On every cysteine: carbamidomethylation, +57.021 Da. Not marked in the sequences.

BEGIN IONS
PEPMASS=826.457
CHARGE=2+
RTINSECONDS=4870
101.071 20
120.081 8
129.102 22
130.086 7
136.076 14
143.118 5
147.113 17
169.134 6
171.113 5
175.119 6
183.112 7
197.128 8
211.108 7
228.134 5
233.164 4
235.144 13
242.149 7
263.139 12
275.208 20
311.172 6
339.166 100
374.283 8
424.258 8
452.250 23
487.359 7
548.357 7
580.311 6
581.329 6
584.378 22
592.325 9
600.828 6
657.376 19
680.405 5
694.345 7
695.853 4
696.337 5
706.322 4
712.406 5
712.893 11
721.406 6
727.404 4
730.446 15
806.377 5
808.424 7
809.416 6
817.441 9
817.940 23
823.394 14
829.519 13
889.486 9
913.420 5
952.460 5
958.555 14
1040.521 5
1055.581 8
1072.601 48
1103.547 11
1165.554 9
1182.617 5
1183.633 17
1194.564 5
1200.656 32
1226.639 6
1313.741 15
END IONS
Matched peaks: Q immonium (101.071) | y1-H2O+ (129.102) | y1-NH3+ (130.086) | y1+ (147.113) | a2+ (183.112) | b2+ (211.108) | internal VQ (228.134) | internal QL (242.149) | y2+ (275.208) | a3+ (311.172) | b3+ (339.166) | a4+ (424.258) | b4+ (452.250) | y4+ (487.359) | b5+ (580.311) | y10-NH3++ (592.325) | y10++ (600.828) | y11++ (657.376) | b6+ (694.345) | y12-H2O++ (712.406) | y12-NH3++ (712.893) | y12++ (721.406) | y6+ (730.446) | b7-NH3+ (806.377) | parent-H2O++ (817.441) | parent-NH3++ (817.940) | b7+ (823.394) | y7+ (829.519) | y8+ (958.555) | y9-NH3+ (1055.581) | y9+ (1072.601) | b10+ (1165.554) | y10-NH3+ (1183.633) | y10+ (1200.656) | y11+ (1313.741)
First choice: [-17.0265]-QVQLQNEVNELVKK, confident
Monoisotopic mass: 1650.8941 Da; Matched intensity: 72%; Residues the ladder does not order: Q1-V2, N9-E10, L11-V12

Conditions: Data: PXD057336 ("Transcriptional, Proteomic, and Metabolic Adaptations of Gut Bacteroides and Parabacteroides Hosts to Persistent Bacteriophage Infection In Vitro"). The protease here was trypsin. Mass spectrometer Orbitrap Exploris 480, fragmentation HCD.